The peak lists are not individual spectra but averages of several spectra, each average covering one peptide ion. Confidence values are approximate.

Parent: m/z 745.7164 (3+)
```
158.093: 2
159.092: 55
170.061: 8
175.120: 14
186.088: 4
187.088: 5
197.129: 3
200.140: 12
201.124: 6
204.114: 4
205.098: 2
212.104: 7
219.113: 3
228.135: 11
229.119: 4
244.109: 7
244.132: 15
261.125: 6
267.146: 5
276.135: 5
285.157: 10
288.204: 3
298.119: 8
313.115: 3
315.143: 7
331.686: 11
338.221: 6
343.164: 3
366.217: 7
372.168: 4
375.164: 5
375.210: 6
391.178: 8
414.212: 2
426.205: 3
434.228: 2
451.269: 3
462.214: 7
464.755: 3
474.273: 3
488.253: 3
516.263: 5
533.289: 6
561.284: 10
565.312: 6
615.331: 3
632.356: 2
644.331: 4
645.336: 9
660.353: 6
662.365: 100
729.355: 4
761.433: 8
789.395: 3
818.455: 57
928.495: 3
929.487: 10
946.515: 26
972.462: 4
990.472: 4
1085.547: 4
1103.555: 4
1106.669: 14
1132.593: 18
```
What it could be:
* WGFAVVENSLWQGVPNYLR | 0.99
Monoisotopic mass: 2234.1273 Da
Share of listed intensity explained: 77%
Cleavages seen: 16 of 18
Marked peaks: y1-NH3+ (158.093); imm. W (159.092); y1+ (175.120); int QG (186.088); int VP (197.129); int SL (201.124); int GF (205.098); int PN (212.104); int FA (219.113); int VE (229.119); b2+ (244.109); int GFA (276.135); int QGV (285.157); y2+ (288.204); int WQ (315.143); y5++ (331.686); int VEN (343.164); int WQG (372.168); int PNY (375.164); int GFAV (375.210); b3+ (391.178); y3+ (451.269); b4+ (462.214); int PNYL (488.253); a5+ (533.289); b5+ (561.284); y4+ (565.312); a6+ (632.356); y5-NH3+ (645.336); b6+ (660.353); y5+ (662.365); y6+ (761.433); b7+ (789.395); y7+ (818.455); y8-NH3+ (929.487); y8+ (946.515); b9-H2O+ (972.462); b9+ (990.472); b10-H2O+ (1085.547); b10+ (1103.555); y9+ (1132.593)

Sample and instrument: The material is from Escherichia coli. Precursor fragmentation: HCD.